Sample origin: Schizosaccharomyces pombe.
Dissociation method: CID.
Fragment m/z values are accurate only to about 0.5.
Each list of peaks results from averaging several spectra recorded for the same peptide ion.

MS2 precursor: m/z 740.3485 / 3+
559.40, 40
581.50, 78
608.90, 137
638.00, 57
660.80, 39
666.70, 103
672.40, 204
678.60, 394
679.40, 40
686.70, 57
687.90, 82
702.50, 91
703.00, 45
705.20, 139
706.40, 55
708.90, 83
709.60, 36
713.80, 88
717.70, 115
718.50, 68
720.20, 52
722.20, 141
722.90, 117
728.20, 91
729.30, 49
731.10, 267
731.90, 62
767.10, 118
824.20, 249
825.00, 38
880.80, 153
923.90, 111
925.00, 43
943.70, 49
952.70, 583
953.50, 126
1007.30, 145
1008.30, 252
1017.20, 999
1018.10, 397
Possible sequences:
- SVEGSLNEELSEEEKPAESR (very strong)
Calculated monoisotopic mass: 2218.0237 Da; Bonds covered: 6 of 19; Source protein: RNA polymerase II-associated protein 1 homolog (SPAC664.03, Q9US06); Residues the ladder does not order: S1-V2, N7-K15, P16-R20
Fragment ions:
ion	m/z
y5+	559.40
y14++	824.20
y15++	880.80
y16++	923.90
y17++	952.70
y18++	1017.20
y18+++	678.60
y12++ or b13++	702.50
y13++ or b14++	767.10